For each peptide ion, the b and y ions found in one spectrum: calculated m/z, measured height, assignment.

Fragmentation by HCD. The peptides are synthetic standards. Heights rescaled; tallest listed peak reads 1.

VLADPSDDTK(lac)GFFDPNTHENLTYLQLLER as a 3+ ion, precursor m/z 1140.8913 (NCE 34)
175.119 <1.000> (y1), 213.160 <0.892> (b2), 284.197 <0.247> (b3)
771.472 <0.213> (y6), 920.981 <0.507> (y15++), 1035.583 <0.421> (y8)
1148.667 <0.189> (y9), 1154.074 <0.259> (y19++), 1254.132 <0.207> (y20++)
1262.710 <0.395> (y10), 1391.753 <0.209> (y11), 1840.955 <0.410> (y15)

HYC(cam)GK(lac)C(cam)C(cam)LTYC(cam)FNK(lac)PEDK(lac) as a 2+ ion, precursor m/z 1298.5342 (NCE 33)
110.071 <0.066> (imm(H)), 219.134 <0.088> (y1), 334.161 <0.374> (y2)
560.256 <1.000> (y4), 760.372 <0.097> (y5)

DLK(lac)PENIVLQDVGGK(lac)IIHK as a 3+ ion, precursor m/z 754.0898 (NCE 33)
147.113 <0.130> (y1), 229.118 <0.384> (b2), 284.172 <0.241> (y2)
397.256 <0.328> (y3), 429.234 <1.000> (b3), 510.340 <0.125> (y4)
767.477 <0.143> (y6), 769.373 <0.109> (b6), 824.499 <0.852> (y7)
882.457 <0.125> (b7), 916.517 <0.582> (y16++), 923.567 <0.345> (y8)
1038.594 <0.506> (y9), 1166.653 <0.349> (y10), 1279.737 <0.904> (y11)
1378.805 <0.462> (y12)

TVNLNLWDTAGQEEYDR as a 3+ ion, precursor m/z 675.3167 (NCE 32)
175.119 <0.462> (y1), 201.123 <0.513> (b2), 227.108 <0.013> (y3++)
290.146 <0.115> (y2), 315.166 <0.322> (b3), 356.151 <0.014> (y5++)
420.180 <0.013> (y6++), 428.250 <0.124> (b4), 448.691 <0.017> (y7++)
453.209 <0.354> (y3), 484.209 <0.018> (y8++), 534.733 <0.009> (y9++)
542.293 <0.148> (b5), 582.252 <0.388> (y4), 592.247 <0.018> (y10++)
655.377 <0.286> (b6), 685.286 <0.003> (y11++), 711.294 <0.585> (y5)
839.353 <0.159> (y6), 841.457 <0.053> (b7), 855.392 <0.004> (y14++)
896.374 <1.000> (y7), 912.413 <0.006> (y15++), 956.484 <0.030> (b8)
967.412 <0.339> (y8), 1057.531 <0.013> (b9), 1068.459 <0.206> (y9)
1128.568 <0.006> (b10), 1183.486 <0.260> (y10), 1369.566 <0.083> (y11)
1482.650 <0.018> (y12), 1596.693 <0.006> (y13)

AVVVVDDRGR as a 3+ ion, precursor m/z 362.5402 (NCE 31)
171.113 <0.169> (b2), 175.119 <0.082> (y1), 194.624 <0.066> (y3++)
232.140 <0.021> (y2), 252.138 <0.157> (y4++), 270.181 <0.016> (b3)
309.651 <0.029> (y5++), 359.186 <0.120> (y6++), 388.242 <0.038> (y3)
408.720 <0.294> (y7++), 456.251 <0.001> (b9++), 458.254 <1.000> (y8++)
503.268 <0.011> (y4), 507.788 <0.022> (y9++), 618.295 <0.017> (y5)
717.364 <0.014> (y6)

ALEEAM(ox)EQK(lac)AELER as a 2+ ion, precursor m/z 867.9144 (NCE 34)
175.119 <0.546> (y1), 185.128 <0.841> (b2), 304.162 <0.325> (y2)
314.171 <0.265> (b3), 417.246 <0.555> (y3), 443.214 <0.182> (b4)
514.251 <0.101> (b5), 546.288 <0.483> (y4), 617.325 <1.000> (y5)
646.811 <0.047> (y10++), 661.286 <0.032> (b6), 790.329 <0.030> (b7)
817.441 <0.803> (y6), 945.500 <0.734> (y7), 1074.543 <0.983> (y8)
1221.578 <0.351> (y9), 1292.615 <0.301> (y10), 1421.658 <0.188> (y11)
1550.700 <0.066> (y12)

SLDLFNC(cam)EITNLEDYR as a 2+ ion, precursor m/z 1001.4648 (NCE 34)
175.119 <0.247> (y1), 201.123 <0.399> (b2), 316.150 <0.904> (b3)
338.182 <1.000> (y2), 429.234 <0.102> (b4), 453.209 <0.167> (y3)
576.303 <0.037> (b5), 582.252 <0.114> (y4), 690.346 <0.019> (b6)
695.336 <0.076> (y5), 809.379 <0.198> (y6), 910.427 <0.515> (y7)
1023.511 <0.308> (y8), 1152.553 <0.285> (y9), 1312.584 <0.245> (y10)
1426.627 <0.451> (y11), 1573.695 <0.261> (y12)

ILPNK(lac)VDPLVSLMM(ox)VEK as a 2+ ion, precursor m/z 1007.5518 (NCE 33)
147.113 <0.089> (y1), 227.175 <0.109> (b2), 276.155 <0.116> (y2)
324.228 <0.012> (b3), 375.224 <0.116> (y3), 438.271 <0.020> (b4)
522.259 <0.154> (y4), 638.387 <0.079> (b5), 653.300 <0.222> (y5)
737.456 <0.053> (b6), 766.384 <0.096> (y6), 845.941 <0.015> (y14++)
853.416 <0.441> (y7), 894.468 <0.241> (y15++), 952.484 <0.141> (y8)
1065.568 <0.049> (y9), 1162.621 <1.000> (y10), 1277.648 <0.669> (y11)
1376.716 <0.307> (y12), 1576.833 <0.062> (y13), 1690.875 <0.019> (y14)
1787.928 <0.051> (y15)

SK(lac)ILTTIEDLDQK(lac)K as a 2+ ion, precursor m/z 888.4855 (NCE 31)
147.113 <0.280> (y1), 288.155 <1.000> (b2), 347.229 <0.118> (y2)
401.239 <0.559> (b3), 475.287 <0.114> (y3), 514.324 <0.027> (b4)
581.304 <0.021> (y9++), 590.314 <0.219> (y4), 688.369 <0.034> (y11++)
703.398 <0.147> (y5), 716.419 <0.029> (b6), 818.425 <0.021> (y6)
947.468 <0.132> (y7), 1060.552 <0.049> (y8), 1073.573 <0.010> (b9)
1161.600 <0.252> (y9), 1262.647 <0.357> (y10), 1375.731 <0.289> (y11)
1488.816 <0.049> (y12)

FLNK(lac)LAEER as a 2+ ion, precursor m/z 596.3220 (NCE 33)
175.119 <0.165> (y1), 261.160 <0.189> (b2), 304.162 <0.252> (y2)
375.203 <0.067> (b3), 409.224 <0.022> (y6++), 433.204 <0.130> (y3)
466.246 <0.040> (y7++), 504.241 <0.495> (y4), 522.788 <0.018> (y8++)
575.319 <0.075> (b4), 617.325 <0.612> (y5), 688.403 <0.011> (b5)
817.441 <0.316> (y6), 931.484 <1.000> (y7), 1044.568 <0.115> (y8)

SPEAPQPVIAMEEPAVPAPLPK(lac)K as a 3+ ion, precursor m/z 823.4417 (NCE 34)
147.113 <0.051> (y1), 185.092 <0.042> (b2), 314.135 <0.060> (b3)
327.713 <0.061> (y5++), 347.229 <0.054> (y2), 385.172 <0.091> (b4)
411.758 <0.084> (y7++), 444.282 <1.000> (y3), 461.292 <0.012> (y8++)
482.225 <0.018> (b5), 545.337 <0.012> (y10++), 557.366 <0.033> (y4)
610.283 <0.166> (b6), 654.419 <0.457> (y5), 707.336 <0.016> (b7)
725.456 <0.081> (y6), 806.404 <0.171> (b8), 822.508 <0.995> (y7)
919.488 <0.216> (b9), 921.577 <0.073> (y8), 990.525 <0.267> (b10)
992.614 <0.025> (y9), 1089.667 <0.300> (y10), 1121.566 <0.103> (b11)
1218.709 <0.018> (y11), 1250.609 <0.065> (b12), 1347.752 <0.012> (y12)
1379.651 <0.144> (b13), 1476.704 <0.008> (b14), 1547.741 <0.017> (b15)
1646.809 <0.008> (b16)

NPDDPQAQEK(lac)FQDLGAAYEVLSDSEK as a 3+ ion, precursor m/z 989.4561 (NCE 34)
147.113 <0.304> (y1), 182.097 <0.077> (y3++), 212.103 <0.219> (b2)
363.187 <0.268> (y3), 442.157 <0.500> (b4), 478.214 <0.280> (y4)
565.246 <0.835> (y5), 667.268 <0.333> (b6), 678.330 <0.724> (y6)
738.305 <0.404> (b7), 777.399 <0.275> (y7), 793.342 <0.121> (b13++)
866.364 <0.396> (b8), 906.441 <0.539> (y8), 995.406 <0.520> (b9)
1069.505 <0.809> (y9), 1140.542 <0.725> (y10), 1195.523 <0.395> (b10)
1211.579 <0.396> (y11), 1268.600 <1.000> (y12), 1342.591 <0.192> (b11)
1381.685 <0.284> (y13), 1496.712 <0.251> (y14)